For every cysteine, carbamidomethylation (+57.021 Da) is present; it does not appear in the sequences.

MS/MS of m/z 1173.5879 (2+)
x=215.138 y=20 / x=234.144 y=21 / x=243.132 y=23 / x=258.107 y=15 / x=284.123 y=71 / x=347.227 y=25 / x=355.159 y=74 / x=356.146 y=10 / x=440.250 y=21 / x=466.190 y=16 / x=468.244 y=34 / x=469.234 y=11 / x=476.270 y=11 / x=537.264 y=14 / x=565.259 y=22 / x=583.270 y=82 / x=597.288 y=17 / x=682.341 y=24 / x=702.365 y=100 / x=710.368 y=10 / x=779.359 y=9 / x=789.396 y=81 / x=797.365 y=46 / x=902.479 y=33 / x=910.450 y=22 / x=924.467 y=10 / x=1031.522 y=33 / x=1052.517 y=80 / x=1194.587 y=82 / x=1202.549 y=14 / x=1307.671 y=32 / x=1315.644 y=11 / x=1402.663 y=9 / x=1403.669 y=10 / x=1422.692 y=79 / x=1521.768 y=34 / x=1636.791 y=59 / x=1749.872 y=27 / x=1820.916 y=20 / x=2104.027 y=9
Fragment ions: no ion series assigned
Assignment: not identified

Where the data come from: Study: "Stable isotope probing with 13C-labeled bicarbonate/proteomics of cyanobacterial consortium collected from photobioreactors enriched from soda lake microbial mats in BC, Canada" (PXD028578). The sample material stems from Phormidium sp. OSCR. Stable isotope probing with 13C-bicarbonate combined with metaproteomics was used to follow carbon transfer from the cyanobacterium Candidatus Phormidium alkaliphilum to heterotrophic members of an alkaliphilic soda-lake consortium. Cultures from a stirred photobioreactor received 2% 13C bicarbonate under a 16:8 h light:dark cycle. Samples were taken initially and at the end of each day and night over two days. The sample: material: cell pellet; treatment: 13C-bicarbonate (2% 13C); setting: stirred photobioreactor, 16:8 h light:dark. The sample was digested using trypsin. The measurements used Q Exactive as the mass spectrometer and HCD for fragmentation.